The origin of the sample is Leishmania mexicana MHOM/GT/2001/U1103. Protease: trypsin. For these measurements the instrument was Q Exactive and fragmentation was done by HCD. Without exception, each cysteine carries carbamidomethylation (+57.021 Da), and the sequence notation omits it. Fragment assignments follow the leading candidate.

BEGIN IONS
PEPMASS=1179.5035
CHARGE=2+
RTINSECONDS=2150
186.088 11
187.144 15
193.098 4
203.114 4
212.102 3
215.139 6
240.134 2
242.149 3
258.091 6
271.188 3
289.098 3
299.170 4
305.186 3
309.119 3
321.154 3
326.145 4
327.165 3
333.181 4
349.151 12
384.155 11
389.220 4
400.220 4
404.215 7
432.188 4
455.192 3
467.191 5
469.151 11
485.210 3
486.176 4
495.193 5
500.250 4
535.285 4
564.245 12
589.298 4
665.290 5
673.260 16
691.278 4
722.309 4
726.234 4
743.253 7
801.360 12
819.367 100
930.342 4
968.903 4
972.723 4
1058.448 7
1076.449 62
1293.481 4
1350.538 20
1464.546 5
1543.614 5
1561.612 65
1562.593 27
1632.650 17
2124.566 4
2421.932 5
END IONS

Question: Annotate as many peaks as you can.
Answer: {"186.09": "QG internal", "187.14": "a_2", "212.10": "PN internal", "215.14": "b_2", "242.15": "LQ internal", "258.09": "CP internal", "289.10": "CGA internal", "299.17": "LQG internal", "326.15": "PNGG internal", "349.15": "QGY internal", "384.16": "GYY internal", "400.22": "b_4", "404.22": "y_4", "455.19": "GYYA internal", "486.18": "PNGGC internal", "564.25": "y_5", "665.29": "y_6", "722.31": "y_7", "801.36": "y_8-18", "819.37": "y_8", "1058.45": "y_10-18", "1076.45": "y_10", "1293.48": "y_12", "1350.54": "y_13", "1464.55": "y_14", "1543.61": "y_15-18", "1561.61": "y_15", "1632.65": "y_16"}

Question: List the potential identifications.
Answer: TLQGYYAPNGGCPCPGTCGAEK
ID confidence: high
Competing matches: nothing close

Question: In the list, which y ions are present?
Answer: y4, y5, y6, y7, y8, y10, y12, y13, y14, y15 and y16.

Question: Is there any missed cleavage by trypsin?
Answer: None were missed.